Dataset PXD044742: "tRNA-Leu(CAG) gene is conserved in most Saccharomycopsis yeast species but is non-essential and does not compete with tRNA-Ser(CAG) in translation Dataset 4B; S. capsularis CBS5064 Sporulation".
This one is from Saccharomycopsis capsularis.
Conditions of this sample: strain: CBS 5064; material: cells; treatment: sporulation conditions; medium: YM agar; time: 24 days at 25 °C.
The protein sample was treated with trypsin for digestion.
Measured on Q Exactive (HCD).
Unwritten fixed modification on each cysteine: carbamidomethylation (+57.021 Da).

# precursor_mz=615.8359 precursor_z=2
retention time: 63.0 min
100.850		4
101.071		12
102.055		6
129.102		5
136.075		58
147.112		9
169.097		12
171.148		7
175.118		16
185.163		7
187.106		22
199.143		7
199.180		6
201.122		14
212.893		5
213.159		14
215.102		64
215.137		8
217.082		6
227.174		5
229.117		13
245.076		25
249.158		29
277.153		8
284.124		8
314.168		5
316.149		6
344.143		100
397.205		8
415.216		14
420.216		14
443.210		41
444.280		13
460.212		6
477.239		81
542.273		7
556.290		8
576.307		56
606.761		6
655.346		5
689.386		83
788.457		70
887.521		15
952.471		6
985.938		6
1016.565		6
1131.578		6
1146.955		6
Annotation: y1 = 175.118, y4 = 420.216, y5 = 477.239, y6 = 576.307, y7 = 689.386, y8 = 788.457, y9 = 887.521, y10 = 1016.565, b2 = 215.102, b3 = 344.143, b4 = 443.210, b5 = 542.273, y5-NH3 = 460.212, a2 = 187.106, a3 = 316.149, a4 = 415.216, VV-CO internal = 171.148, VL-CO internal = 185.163, VV internal = 199.143, EV-CO internal = 201.122, VL internal = 213.159, DE-CO internal = 217.082, EV internal = 229.117, DE internal = 245.076, E immonium = 102.055
Leading candidate: VDEVVLVGGSTR [confident]
Elemental formula: C52H91N15O19 | Share of listed intensity explained: 74% | Protein: non-chaperonin molecular chaperone ATPase (DASC09_016830, A0AAV5QHV0) | Location: 331-342 | Peptide ends: one end was not made by the enzyme